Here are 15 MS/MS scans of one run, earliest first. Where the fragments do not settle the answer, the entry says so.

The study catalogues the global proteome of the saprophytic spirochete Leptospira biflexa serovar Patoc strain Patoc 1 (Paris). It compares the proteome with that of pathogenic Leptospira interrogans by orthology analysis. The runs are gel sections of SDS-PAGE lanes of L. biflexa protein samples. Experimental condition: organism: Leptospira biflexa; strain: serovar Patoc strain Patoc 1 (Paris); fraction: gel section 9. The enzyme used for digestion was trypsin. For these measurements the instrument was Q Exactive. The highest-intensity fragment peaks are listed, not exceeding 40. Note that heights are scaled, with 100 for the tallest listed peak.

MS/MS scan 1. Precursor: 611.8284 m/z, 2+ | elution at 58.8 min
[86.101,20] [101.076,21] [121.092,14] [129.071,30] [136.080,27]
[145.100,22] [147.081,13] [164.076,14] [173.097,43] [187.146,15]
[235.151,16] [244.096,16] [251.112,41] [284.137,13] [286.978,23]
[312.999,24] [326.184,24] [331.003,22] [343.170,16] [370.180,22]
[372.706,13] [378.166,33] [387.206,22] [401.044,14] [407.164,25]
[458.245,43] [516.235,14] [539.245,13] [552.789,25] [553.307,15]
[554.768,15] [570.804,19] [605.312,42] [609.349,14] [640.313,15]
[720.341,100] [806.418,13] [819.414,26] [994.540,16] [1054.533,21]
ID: EVIDNVGSYVK
Probability correct: 60%
Alternative assignments: n/a
Fragment assignments:
  994.540 y9+
  553.307 y5+

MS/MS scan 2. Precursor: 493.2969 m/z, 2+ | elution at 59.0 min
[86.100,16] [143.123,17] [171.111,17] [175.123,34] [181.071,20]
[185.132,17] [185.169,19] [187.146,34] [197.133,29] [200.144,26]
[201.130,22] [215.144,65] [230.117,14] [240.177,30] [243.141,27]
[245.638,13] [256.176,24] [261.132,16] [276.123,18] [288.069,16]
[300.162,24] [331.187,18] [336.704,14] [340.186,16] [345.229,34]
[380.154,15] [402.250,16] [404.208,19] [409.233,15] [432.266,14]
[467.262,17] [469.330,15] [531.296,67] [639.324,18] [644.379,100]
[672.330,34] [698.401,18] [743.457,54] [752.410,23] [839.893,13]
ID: ELVLGEGIR
Probability correct: 99%
Alternative assignments: n/a
Modifications: none
Fragment assignments:
  644.379 y6+
  531.296 y5+
  215.144 a2+
  743.457 y7+
  175.123 y1+
  345.229 y3+
  243.141 b2+
  300.162 int(LGE)
  698.401 b7+
  86.100 imm. L/I

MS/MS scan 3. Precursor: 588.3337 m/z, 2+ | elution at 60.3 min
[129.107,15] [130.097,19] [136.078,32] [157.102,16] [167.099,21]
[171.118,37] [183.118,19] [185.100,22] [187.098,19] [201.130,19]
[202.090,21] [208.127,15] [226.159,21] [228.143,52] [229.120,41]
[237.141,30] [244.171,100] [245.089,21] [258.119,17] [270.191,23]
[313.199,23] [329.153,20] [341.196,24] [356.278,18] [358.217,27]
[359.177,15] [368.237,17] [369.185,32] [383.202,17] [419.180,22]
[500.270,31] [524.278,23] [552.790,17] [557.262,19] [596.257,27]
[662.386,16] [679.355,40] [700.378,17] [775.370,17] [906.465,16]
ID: IGVLNSSFNPK
Probability correct: 99%
Alternative assignments: n/a
Modifications: none
Fragment assignments:
  244.171 y2+
  679.355 y6+
  171.118 b2+
  358.217 y3+
  341.196 y3-NH3+
  270.191 b3+
  226.159 y2-H2O+
  359.177 int(FNP)
  129.107 y1-H2O+

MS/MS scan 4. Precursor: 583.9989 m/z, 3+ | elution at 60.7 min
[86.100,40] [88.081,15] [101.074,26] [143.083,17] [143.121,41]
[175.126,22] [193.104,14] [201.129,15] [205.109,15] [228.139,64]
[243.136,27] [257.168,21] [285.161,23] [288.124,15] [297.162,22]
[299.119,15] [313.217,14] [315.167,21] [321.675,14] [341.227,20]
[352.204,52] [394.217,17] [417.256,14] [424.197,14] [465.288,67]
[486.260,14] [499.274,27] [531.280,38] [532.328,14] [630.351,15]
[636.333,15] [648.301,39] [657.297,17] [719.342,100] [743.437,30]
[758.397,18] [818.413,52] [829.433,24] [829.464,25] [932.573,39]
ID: ITHIPTGIVVASQEER
Probability correct: 90%
Alternative assignments: n/a
Modifications: none
Fragment assignments:
  719.342 y6+
  465.288 b4+
  352.204 b3+
  818.413 y7+
  86.100 a1+
  648.301 y5+
  932.573 b9+
  101.074 imm. Q
  417.256 b8++

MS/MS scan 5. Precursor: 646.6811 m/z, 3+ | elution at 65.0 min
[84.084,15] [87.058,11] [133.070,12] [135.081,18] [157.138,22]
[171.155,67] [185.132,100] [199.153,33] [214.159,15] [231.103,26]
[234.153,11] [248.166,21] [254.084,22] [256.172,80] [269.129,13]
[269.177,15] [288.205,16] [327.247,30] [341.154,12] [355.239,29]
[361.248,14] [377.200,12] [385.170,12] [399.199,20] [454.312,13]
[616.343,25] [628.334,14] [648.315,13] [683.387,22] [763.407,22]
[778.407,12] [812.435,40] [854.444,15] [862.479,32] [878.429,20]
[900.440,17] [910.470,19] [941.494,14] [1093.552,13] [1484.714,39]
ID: ALAVVGGGDSAVEEANHLTK
Probability correct: 90%
Alternative assignments: n/a
Modifications: none
Fragment assignments:
  185.132 b2+
  256.172 b3+
  812.435 y7+
  1484.714 y15+
  327.247 a4+
  355.239 b4+
  157.138 a2+
  683.387 y6+
  248.166 y2+
  84.084 imm. K-NH3
  361.248 y3+
  941.494 y8+
  1093.552 y10-H2O+
  648.315 y12-H2O++
  454.312 b5+
  87.058 imm. N

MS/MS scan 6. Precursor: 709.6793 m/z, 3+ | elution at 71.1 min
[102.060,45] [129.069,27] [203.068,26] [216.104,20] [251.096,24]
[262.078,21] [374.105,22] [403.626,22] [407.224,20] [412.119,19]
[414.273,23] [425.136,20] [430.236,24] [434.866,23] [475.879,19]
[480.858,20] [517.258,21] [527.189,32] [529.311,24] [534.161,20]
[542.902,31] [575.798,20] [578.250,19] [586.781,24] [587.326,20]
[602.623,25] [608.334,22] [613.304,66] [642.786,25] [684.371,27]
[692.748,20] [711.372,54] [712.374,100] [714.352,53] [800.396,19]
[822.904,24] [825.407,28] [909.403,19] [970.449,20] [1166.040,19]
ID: RTEEPVEENSELTFFGDK
Probability correct: 60%
Alternative assignments: n/a
Fragment assignments:
  712.374 b6+
  613.304 b5+
  714.352 y6+
  684.371 a6+
  822.904 b14-NH3++
  970.449 b8+

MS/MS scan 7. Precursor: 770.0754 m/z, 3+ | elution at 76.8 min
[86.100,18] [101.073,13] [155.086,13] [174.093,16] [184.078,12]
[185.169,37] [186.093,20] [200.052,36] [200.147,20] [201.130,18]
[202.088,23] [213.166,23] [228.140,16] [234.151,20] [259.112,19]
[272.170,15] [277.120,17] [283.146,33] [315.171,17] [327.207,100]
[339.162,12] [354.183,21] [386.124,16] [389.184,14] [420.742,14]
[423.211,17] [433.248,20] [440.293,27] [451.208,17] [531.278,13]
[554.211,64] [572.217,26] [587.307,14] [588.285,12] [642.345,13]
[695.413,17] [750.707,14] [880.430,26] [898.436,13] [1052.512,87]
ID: IVNISSVSGLTGQPGQANYSTSK
Probability correct: 90%
Alternative assignments: n/a
Modifications: none
Fragment assignments:
  327.207 b3+
  1052.512 y10+
  185.169 a2+
  283.146 int(GQP)
  440.293 b4+
  880.430 y8-H2O+
  213.166 b2+
  354.183 int(PGQA)
  234.151 y2+
  86.100 imm. L/I
  695.413 b7-H2O+
  315.171 int(NIS)
  898.436 y8+
  101.073 imm. Q

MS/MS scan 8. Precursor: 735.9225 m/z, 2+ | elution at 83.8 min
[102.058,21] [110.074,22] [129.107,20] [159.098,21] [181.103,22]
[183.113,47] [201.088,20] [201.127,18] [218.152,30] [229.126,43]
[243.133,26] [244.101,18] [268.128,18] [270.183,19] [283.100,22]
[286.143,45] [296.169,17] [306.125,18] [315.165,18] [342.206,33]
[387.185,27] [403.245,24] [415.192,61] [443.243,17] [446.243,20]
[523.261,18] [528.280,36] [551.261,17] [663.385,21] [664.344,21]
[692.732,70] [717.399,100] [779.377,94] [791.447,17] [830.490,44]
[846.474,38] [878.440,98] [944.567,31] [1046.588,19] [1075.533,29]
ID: ADVEIIIPSSVTAR
Probability correct: 90%
Alternative assignments: n/a
Modifications: none
Fragment assignments:
  717.399 y7+
  415.192 b4+
  286.143 b3+
  830.490 y8+
  229.126 y2-NH3+
  528.280 b5+
  342.206 int(VEI)
  102.058 imm. E
  268.128 b3-H2O+

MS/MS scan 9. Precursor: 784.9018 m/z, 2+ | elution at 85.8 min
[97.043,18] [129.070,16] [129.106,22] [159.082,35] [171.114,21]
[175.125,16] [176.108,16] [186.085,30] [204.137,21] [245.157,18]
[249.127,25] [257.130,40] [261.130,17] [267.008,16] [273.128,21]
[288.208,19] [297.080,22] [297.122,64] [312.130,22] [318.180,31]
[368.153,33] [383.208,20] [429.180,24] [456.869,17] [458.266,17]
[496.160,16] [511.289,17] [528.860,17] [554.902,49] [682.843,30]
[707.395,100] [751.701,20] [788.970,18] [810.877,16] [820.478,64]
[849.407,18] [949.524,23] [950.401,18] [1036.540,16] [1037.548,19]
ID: EGQAFSELGQTVFR
Probability correct: 90%
Alternative assignments: n/a
Modifications: none
Fragment assignments:
  707.395 y6+
  820.478 y7+
  297.122 b3-H2O+
  257.130 int(GQA)
  159.082 a2+
  949.524 y8+

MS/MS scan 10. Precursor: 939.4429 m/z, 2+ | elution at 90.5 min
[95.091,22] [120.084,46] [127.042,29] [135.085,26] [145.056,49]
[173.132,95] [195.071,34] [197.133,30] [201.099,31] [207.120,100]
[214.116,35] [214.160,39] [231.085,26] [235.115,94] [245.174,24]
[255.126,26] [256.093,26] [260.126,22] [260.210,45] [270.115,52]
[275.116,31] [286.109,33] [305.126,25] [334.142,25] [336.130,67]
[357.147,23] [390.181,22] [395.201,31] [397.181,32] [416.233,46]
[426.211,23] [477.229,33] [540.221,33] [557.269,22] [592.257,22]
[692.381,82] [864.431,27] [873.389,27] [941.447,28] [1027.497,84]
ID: FSISDTAEYGDYISGPR
Probability correct: 90%
Alternative assignments: n/a
Modifications: none
Fragment assignments:
  1027.497 y9+
  692.381 y6+
  416.233 y4+
  120.084 a1+
  864.431 y8+

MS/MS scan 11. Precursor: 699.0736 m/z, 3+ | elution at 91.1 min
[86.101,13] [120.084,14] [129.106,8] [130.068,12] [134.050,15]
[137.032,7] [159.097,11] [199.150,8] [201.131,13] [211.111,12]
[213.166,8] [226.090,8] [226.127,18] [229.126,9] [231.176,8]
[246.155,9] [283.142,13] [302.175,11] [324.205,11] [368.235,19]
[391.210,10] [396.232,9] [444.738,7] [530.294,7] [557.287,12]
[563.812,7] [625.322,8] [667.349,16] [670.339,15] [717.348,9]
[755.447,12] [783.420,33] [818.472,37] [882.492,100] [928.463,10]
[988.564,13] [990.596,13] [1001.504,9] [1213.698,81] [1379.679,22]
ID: IAAHYNLVPQGISADLIATK
Probability correct: 90%
Alternative assignments: n/a
Modifications: none
Fragment assignments:
  882.492 b8+
  1213.698 y12+
  818.472 y8+
  783.420 b7+
  670.339 b6+
  283.142 int(PQG)
  988.564 y10+
  302.175 y3-NH3+
  396.232 int(PQGI)
  129.106 y1-H2O+
  213.166 int(LV)

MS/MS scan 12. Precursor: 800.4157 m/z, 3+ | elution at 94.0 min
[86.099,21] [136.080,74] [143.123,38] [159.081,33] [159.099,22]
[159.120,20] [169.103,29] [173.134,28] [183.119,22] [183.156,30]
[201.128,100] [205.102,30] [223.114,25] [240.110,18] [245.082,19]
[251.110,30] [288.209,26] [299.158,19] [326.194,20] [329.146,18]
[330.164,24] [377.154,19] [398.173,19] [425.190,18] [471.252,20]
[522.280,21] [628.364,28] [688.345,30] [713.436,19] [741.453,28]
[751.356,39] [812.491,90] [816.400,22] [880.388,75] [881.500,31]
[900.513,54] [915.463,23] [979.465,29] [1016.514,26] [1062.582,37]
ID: RPNFILASYSGLTVEDM[Oxidation]SNLR
Probability correct: 90%
Alternative assignments: n/a
Modifications: oxidation on M17
Fragment assignments:
  812.491 b7+
  880.388 y7+
  136.080 imm. Y
  751.356 y6+
  1062.582 b9+
  881.500 b8-H2O+
  979.465 y8+
  628.364 b5+
  741.453 b6+
  288.209 y2+
  1016.514 y18++
  915.463 y8-CH4SO+
  816.400 y7-CH4SO+
  86.099 imm. L/I

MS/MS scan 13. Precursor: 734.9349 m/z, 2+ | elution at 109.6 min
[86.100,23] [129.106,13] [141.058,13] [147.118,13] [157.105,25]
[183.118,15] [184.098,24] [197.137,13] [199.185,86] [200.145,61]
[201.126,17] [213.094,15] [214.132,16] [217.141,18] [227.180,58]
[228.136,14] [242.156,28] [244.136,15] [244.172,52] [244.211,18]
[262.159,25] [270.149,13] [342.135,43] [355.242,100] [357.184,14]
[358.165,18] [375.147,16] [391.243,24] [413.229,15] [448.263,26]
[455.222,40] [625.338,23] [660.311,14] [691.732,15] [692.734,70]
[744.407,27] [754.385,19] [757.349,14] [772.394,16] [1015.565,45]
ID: LIQVPDELLGFPK
Probability correct: 99%
Alternative assignments: n/a
Modifications: none
Fragment assignments:
  355.242 b3+
  199.185 a2+
  227.180 b2+
  244.172 y2+
  1015.565 y9+
  342.135 int(PDE)
  455.222 int(PDEL)
  448.263 y4+
  391.243 y3+
  625.338 int(PDELLG)
  86.100 imm. L/I
  358.165 int(DEL)
  129.106 y1-H2O+
  147.118 y1+

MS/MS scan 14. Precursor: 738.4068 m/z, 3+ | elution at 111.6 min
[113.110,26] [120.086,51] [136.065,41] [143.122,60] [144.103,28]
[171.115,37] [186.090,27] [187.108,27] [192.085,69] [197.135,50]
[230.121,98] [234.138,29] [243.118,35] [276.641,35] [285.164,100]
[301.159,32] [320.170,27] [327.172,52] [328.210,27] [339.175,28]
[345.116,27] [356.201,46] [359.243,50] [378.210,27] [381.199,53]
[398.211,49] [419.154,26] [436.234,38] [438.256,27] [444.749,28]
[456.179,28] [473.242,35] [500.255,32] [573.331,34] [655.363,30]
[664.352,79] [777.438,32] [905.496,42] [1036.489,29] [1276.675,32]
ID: GINAPATQIASGINQIM[Oxidation]ASLAR
Probability correct: 90%
Alternative assignments: n/a
Modifications: oxidation on M17
Fragment assignments:
  285.164 b3+
  664.352 y6+
  143.122 a2+
  359.243 y3+
  398.211 int(PATQ)
  356.201 b4+
  905.496 y8+
  171.115 b2+
  777.438 y7+
  301.159 int(ATQ)
  1276.675 y12+
  339.175 b4-NH3+

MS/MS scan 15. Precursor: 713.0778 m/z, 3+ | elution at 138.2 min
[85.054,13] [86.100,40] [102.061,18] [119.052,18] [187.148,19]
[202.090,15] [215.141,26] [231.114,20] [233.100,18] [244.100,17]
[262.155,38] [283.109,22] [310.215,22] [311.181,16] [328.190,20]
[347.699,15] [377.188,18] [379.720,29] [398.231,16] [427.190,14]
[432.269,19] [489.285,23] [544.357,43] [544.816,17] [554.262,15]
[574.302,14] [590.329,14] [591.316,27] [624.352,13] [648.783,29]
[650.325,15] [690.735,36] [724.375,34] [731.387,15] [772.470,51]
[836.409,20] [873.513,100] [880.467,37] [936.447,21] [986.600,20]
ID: NPNVELGVGLGTLTDLIGGAVK
Probability correct: 90%
Alternative assignments: n/a
Modifications: none
Fragment assignments:
  873.513 y9+
  772.470 y8+
  544.357 y6+
  86.100 imm. L/I
  880.467 b9+
  724.375 b7+
  986.600 y10+
  311.181 int(PNV)
  650.325 b6-NH3+
  554.262 b5+